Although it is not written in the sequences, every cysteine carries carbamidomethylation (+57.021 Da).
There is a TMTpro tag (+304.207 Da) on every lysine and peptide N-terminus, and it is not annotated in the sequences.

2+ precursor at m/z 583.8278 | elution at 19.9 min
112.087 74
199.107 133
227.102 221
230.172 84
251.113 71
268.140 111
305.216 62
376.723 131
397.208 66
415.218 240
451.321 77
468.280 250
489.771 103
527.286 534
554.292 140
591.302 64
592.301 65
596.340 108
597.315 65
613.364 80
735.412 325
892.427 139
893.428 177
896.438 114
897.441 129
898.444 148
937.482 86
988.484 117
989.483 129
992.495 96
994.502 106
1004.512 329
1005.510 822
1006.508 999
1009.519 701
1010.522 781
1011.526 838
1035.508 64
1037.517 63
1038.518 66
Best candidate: YQRPEGL
ID confidence: 0.90
Mods: only the fixed ones
Elemental formula: C46[13C]7H84N12[15N]2O15
Precursor mass error: -0.5 ppm
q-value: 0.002
Observed mass: 1165.641 Da
Explained peaks: 112.087 [imm(R-NH3)], 305.216 [intact tag], 397.208 [y4-H2O], 415.218 [y4], 468.280 [b1], 489.771 [b5²⁺], 554.292 [y5-NH3], 596.340 [b2], 735.412 [b3-NH3]

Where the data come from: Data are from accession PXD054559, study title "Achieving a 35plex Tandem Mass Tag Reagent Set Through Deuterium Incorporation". The sample material stems from Homo sapiens. Sample conditions: material: cells. Proteolysis: trypsin. Fragmentation mode: HCD.